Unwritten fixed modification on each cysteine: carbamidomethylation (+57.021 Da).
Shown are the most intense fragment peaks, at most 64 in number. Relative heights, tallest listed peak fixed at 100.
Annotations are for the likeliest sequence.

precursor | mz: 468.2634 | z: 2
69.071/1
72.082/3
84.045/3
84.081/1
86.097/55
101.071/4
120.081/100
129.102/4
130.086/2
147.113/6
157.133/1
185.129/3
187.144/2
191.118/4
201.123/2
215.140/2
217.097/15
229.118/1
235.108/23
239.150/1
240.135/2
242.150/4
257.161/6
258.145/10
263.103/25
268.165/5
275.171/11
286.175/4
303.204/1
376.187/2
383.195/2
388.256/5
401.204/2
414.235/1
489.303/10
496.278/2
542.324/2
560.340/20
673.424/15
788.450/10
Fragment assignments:
84.045 imm. Q-NH3
84.081 imm. K-NH3
86.097 imm. L/I
101.071 imm. Q
120.081 imm. F
129.102 y1-H2O
130.086 y1-NH3
147.113 y1
157.133 int(IA-CO)
185.129 int(IA)
187.144 int(TL-CO)
201.123 int(DI-CO)
215.140 int(TL)
229.118 int(DI)
235.108 a2
242.150 int(LQ)
257.161 y2-H2O
258.145 y2-NH3
263.103 b2
268.165 int(IAT-H2O)
275.171 y2
286.175 int(IAT)
376.187 b3
388.256 y3
401.204 int(DIAT)
414.235 int(ATLQ)
489.303 y4
542.324 y5-H2O
560.340 y5
673.424 y6
788.450 y7
Rank 1: FDIATLQK [99%]
Precursor error: -0.1 ppm
Share of listed intensity explained: 92%
Source protein: 3-demethylubiquinone-9 3-methyltransferase (NVIE_028870, A0A060HVT4)
Neutral mass: 934.512 Da

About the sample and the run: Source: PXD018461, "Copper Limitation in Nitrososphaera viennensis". The sample was prepared from Nitrososphaera viennensis EN76. Sample details: strain: EN76; material: cells; treatment: copper limitation (TETA chelator); time: 13 days; extract: TRIzol protein extract. Digestion: trypsin. Which instrument? Q Exactive Plus. These are deconvoluted peaks, so an ion of higher charge, the precursor included, can appear at its 1+ m/z.